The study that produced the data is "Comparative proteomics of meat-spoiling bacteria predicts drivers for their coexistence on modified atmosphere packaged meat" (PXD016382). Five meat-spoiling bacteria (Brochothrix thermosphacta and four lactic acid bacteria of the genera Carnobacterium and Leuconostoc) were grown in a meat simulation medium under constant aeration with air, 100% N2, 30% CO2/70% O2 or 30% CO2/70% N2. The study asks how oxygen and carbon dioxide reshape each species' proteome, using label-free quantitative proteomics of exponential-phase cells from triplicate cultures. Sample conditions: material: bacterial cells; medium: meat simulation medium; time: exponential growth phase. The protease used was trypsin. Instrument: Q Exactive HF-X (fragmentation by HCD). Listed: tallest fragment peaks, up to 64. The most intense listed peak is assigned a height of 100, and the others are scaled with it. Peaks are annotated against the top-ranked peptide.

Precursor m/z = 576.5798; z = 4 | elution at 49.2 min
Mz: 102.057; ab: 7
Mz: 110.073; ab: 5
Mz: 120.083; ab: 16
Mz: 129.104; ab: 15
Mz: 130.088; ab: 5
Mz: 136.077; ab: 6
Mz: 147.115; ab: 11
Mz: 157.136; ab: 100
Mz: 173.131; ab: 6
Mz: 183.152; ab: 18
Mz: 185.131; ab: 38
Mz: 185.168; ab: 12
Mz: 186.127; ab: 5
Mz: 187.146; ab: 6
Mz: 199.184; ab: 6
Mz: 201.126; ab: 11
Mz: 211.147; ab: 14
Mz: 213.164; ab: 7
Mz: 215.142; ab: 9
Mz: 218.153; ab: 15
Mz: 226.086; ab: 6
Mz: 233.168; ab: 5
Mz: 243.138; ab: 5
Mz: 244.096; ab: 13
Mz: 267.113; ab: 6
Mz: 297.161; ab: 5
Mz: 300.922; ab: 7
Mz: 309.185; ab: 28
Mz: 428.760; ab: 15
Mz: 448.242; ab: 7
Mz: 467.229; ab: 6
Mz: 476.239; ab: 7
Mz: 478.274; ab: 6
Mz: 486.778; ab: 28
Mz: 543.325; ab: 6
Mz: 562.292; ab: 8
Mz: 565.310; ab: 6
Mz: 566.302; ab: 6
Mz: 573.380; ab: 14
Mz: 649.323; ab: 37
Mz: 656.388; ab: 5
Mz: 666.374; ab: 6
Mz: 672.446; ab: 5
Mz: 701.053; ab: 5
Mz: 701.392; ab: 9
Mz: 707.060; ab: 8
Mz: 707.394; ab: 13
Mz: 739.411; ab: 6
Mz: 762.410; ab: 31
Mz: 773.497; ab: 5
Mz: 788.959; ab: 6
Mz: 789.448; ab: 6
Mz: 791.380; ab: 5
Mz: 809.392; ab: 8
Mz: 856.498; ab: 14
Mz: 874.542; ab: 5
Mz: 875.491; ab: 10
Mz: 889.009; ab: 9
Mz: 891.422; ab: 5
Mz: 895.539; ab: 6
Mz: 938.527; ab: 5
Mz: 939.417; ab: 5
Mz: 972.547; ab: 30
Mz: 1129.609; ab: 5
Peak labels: 102.06 immonium E; 110.07 immonium H; 129.10 y_1-H2O; 130.09 y_1-NH3; 147.12 y_1; 157.14 a_2; 183.15 int LP-CO; 185.13 b_2; 201.13 y_2-NH3; 211.15 int LP; 215.14 int LE-CO; 218.15 y_2; 226.09 int EN-H2O; 243.14 int LE; 244.10 int EN; 267.11 int HE; 448.24 y_4; 467.23 int SIHE; 486.78 y_9++; 543.33 y_10++; 562.29 y_5; 649.32 y_6; 666.37 b_12++; 707.06 y_19+++; 707.39 y_19+++ iso1; 762.41 y_7; 875.49 y_8; 889.01 y_16++; 972.55 y_9
Call: ALENVSIHEPKLPIISNTEAK
Match probability: 0.99
Could also be: none
Monoisotopic mass: 2302.2533 Da | Error: +16.0 ppm | Intensity explained: 64% | Backbone bonds with an ion: 11 of 20 | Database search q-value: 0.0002 | Stretches of unproven order: A1-L2, E3-V5, S6-K11, T18-E19